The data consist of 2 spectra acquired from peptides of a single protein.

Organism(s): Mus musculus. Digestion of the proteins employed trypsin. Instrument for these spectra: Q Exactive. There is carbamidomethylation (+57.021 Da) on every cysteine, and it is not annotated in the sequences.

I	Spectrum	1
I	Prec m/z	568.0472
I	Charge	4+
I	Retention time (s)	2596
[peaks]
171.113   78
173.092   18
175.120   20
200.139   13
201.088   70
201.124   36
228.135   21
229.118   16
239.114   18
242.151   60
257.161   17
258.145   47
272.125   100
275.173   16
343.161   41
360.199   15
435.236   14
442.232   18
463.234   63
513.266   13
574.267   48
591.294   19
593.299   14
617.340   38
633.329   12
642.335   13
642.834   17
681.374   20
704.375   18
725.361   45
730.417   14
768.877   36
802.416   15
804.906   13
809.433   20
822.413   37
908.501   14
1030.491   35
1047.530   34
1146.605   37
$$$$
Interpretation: AVAAEALSTATHVQSQLQGMQK
How sure: 99%
Runners-up: n/a
Fragment ions: 171.113 b2; 173.092 int TA; 200.139 int VQ-CO; 201.088 int AE; 201.124 int LS; 228.135 int VQ; 239.114 int TH; 242.151 b3; 257.161 y2-H2O; 258.145 y2-NH3; 272.125 int AAE; 275.173 y2; 343.161 int AAEA; 442.232 b5; 463.234 y4; 513.266 b6; 574.267 y5-NH3; 591.294 y5; 633.329 y11-H2O 2+; 642.335 y11 2+; 642.834 y11 2+ iso1; 704.375 y6; 822.413 y15 2+; 1030.491 y9-NH3; 1047.530 y9; 1146.605 y10

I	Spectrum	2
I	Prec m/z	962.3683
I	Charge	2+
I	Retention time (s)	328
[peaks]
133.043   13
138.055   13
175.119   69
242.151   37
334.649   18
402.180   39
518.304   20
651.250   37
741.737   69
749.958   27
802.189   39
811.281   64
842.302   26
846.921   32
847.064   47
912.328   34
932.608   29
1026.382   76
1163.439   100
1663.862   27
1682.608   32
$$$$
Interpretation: LQCACQHNTCGGSCDR
How sure: 99%
Runners-up: n/a
Fragment ions: 133.043 immonium C(cam); 175.119 y1; 242.151 b2; 402.180 b3; 651.250 y6; 811.281 y7; 912.328 y8; 1026.382 y9; 1163.439 y10; 1682.608 y14

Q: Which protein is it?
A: Laminin subunit alpha-5 (Lama5, Q61001).